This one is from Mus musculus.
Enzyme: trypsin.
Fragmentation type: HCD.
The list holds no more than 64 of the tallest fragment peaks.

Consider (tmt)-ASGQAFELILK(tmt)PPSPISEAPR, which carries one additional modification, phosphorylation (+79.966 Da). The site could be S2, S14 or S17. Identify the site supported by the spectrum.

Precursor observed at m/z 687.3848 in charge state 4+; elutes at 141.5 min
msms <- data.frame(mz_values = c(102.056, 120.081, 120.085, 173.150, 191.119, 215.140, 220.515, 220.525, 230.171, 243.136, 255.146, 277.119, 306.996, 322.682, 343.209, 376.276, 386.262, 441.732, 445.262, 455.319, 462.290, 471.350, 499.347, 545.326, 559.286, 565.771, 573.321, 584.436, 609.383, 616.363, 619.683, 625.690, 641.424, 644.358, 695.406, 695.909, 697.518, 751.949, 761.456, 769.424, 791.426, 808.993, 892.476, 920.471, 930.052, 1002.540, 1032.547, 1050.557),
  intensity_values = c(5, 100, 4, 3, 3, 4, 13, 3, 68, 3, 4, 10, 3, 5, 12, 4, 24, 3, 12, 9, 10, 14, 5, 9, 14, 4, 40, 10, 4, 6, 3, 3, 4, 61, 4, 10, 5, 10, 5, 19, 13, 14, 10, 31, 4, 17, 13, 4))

Fits S14, not S17: y5 at 559.286 and y7 at 769.424. The evidence from b4 at 573.321, b5 at 644.358 and b7 at 920.471 fits S14 and not S2. S14 carries the modification: (tmt)-ASGQAFELILK(tmt)PPS(ph)PISEAPR.

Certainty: 0.99
Fragment annotation: {"imm(E)": 102.056, "imm(F)": 120.081, "int EL-CO": 215.140, "cleaved tag": 230.171, "int EL": 243.136, "y2-NH3": 255.146, "int FE": 277.119, "y3": 343.209, "b3": 445.262, "int K(tmt)P": 455.319, "int LK(tmt)": 471.350, "a4": 545.326, "y5": 559.286, "y10^2+": 565.771, "b4": 573.321, "int ILK(tmt)": 584.436, "a5": 616.363, "b5": 644.358, "y11-H3PO4^2+": 695.406, "int LILK(tmt)": 697.518, "y12-H3PO4^2+": 751.949, "y7": 769.424, "b6": 791.426, "b11^2+": 808.993, "a7": 892.476, "b7": 920.471, "y10-H3PO4": 1032.547}